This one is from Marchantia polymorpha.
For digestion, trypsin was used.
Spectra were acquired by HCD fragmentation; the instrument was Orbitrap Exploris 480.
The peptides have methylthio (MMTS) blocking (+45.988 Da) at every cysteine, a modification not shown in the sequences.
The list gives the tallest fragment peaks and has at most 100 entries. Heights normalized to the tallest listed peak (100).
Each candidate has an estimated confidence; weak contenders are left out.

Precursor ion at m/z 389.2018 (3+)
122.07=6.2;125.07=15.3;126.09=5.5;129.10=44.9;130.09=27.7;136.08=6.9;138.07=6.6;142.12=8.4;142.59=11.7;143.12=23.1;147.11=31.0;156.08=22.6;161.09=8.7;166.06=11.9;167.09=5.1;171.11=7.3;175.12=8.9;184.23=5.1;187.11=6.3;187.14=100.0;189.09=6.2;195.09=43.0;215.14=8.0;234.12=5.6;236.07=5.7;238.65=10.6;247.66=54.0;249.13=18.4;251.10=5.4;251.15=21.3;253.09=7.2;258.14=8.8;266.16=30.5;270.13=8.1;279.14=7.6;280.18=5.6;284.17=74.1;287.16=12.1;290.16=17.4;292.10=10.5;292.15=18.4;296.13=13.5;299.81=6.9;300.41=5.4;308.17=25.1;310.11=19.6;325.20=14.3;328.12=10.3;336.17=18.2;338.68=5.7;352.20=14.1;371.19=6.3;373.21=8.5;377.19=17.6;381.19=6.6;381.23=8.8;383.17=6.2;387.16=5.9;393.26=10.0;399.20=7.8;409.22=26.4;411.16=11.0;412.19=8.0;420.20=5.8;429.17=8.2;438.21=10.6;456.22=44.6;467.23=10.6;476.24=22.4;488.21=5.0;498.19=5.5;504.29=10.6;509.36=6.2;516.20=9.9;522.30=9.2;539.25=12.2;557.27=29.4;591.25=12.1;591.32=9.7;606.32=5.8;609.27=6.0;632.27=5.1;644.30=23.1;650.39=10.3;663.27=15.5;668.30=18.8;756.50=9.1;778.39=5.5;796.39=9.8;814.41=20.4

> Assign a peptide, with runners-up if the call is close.
TLHGLSTGDHK
Conf.: confident
Also possible: -

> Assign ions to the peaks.
* 129.10 = y1-H2O
* 130.09 = y1-NH3
* 142.59 = y2(2+)
* 147.11 = y1
* 187.14 = a2
* 215.14 = b2
* 258.14 = int. GLS
* 266.16 = y2-H2O
* 270.13 = y5-H2O(2+)
* 279.14 = y5(2+)
* 284.17 = y2
* 308.17 = int. LHG
* 310.11 = int. GDH
* 352.20 = b3
* 381.19 = y3-H2O
* 399.20 = y3
* 409.22 = b4
* 411.16 = int. TGDH
* 438.21 = y4-H2O
* 456.22 = y4
* 467.23 = y9-H2O(2+)
* 476.24 = y9(2+)
* 504.29 = b5-H2O
* 522.30 = b5
* 539.25 = y5-H2O
* 557.27 = y5
* 591.32 = b6-H2O
* 644.30 = y6
* 796.39 = y8-H2O
* 814.41 = y8

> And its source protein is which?
Plasma membrane ATPase (Mp_3g07690, A0AAF6AYG3), residues 881 to 891; it is shared, with other genes numbering 1.

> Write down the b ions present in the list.
b2, b3, b4 and b5.

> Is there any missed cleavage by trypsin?
The peptide contains none.